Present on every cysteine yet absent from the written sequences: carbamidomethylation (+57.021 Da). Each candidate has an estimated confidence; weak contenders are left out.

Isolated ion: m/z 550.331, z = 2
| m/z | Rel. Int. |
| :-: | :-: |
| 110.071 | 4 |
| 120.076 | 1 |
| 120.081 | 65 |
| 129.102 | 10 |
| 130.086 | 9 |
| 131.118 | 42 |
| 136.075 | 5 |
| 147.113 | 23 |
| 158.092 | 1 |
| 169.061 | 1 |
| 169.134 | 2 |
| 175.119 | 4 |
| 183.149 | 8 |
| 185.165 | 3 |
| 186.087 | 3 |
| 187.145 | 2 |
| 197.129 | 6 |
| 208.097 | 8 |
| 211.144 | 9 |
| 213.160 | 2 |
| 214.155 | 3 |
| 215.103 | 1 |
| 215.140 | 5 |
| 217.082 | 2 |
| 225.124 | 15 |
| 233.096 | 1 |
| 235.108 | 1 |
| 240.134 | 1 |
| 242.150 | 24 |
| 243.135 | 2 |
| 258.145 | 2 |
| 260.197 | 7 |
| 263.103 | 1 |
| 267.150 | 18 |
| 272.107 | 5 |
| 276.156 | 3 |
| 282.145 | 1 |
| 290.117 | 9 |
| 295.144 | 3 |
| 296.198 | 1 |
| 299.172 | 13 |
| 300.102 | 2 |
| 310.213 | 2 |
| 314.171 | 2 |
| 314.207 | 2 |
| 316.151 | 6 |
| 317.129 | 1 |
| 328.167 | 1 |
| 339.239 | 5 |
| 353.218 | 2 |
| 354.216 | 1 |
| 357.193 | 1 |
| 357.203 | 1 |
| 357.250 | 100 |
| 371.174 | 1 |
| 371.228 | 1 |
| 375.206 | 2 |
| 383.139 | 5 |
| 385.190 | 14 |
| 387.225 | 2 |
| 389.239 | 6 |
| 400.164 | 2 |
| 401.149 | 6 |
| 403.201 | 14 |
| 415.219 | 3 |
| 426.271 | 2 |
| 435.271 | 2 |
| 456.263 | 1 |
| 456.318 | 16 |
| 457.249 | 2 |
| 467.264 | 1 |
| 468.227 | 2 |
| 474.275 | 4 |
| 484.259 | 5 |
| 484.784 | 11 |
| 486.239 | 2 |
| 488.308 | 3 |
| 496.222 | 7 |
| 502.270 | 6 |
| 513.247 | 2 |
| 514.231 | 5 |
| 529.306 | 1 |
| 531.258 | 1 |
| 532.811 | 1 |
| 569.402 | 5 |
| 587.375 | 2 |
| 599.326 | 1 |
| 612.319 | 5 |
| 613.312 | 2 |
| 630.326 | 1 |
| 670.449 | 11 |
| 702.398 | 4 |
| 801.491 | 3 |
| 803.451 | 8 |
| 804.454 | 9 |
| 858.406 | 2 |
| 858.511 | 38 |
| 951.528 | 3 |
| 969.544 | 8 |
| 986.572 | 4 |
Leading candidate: LQGMTLVPLK
Assignment confidence: 99%
Could also be: none found
Modified residues: none
Calculated mass: 1098.6471 Da
Intensity explained: 57%
Backbone bonds with an ion: 9 of 9
Observed mass: 1098.647 Da
Order taken from the database: none
Assignments:
129.10,y1-H2O
130.09,y1-NH3
147.11,y1
158.09,int QG-CO
169.13,int VP-CO
183.15,int PL-CO
185.17,int LV-CO
186.09,int QG
187.15,int TL-CO
197.13,int VP
211.14,int PL
213.16,int LV
214.16,a2
215.14,int TL
225.12,b2-NH3
233.10,int MT
242.15,b2
260.20,y2
272.11,int GMT-H2O
282.15,b3-NH3
290.12,int GMT
296.20,int TLV-H2O
299.17,b3
310.21,int LVP
314.21,int TLV
317.13,int QGM
339.24,y3-H2O
357.25,y3
403.20,int GMTL
456.32,y4
484.78,y9-H2O(2+)
513.25,b5-H2O
514.23,b5-NH3
531.26,b5
569.40,y5
670.45,y6
801.49,y7
858.51,y8
969.54,y9-NH3
986.57,y9
Probably mixed in: FFTDVVLEK [z=2] - y2 276.16, b2 295.14, y3 389.24, y4 488.31, y5 587.38, y7 803.45

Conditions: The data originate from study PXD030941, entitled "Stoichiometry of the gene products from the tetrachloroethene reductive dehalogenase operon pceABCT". The sample under study is from Dehalobacter restrictus. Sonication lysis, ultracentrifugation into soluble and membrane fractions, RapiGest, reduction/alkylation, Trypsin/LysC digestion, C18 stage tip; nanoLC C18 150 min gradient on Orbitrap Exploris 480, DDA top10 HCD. The proteins were cleaved with trypsin. The instrument in this experiment was Orbitrap Exploris 480; ions were fragmented by HCD.